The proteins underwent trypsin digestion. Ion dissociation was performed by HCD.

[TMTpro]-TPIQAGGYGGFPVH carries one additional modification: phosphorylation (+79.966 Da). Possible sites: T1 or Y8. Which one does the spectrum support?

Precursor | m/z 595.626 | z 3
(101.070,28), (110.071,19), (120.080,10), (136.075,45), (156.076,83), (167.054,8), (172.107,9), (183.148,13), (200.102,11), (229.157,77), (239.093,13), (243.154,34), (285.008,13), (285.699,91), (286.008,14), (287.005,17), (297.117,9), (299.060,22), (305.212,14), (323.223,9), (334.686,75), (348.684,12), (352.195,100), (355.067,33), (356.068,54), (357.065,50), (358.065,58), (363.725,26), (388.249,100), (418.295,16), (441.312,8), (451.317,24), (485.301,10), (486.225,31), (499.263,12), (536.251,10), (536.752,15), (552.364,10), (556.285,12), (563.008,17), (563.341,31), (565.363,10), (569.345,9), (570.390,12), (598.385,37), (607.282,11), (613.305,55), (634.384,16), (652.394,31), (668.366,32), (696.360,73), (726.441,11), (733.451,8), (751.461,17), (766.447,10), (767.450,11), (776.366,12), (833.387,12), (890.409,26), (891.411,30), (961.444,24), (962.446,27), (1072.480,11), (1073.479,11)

What is seen for b1+ at 486.225, b3+ at 696.360 and y9+ at 890.409 fits T1 and does not fit Y8. The site is T1: [TMTpro]-T[Phospho]PIQAGGYGGFPVH.

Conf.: near certain, 99%
Fragment annotation: 101.070 immonium Q, 110.071 immonium H, 120.080 immonium F, 136.075 immonium Y, 156.076 y1+, 305.212 intact tag, 352.195 y3+, 485.301 b2-H3PO4+, 486.225 b1+, 499.263 y4+, 556.285 y5+, 598.385 b3-H3PO4+, 613.305 y6+, 668.366 a3+, 696.360 b3+, 726.441 b4-H3PO4+, 776.366 y7+, 833.387 y8+, 890.409 y9+, 961.444 y10+, 962.446 y10+ isotope, 1072.480 y11-NH3+, 1073.479 y11-NH3+ isotope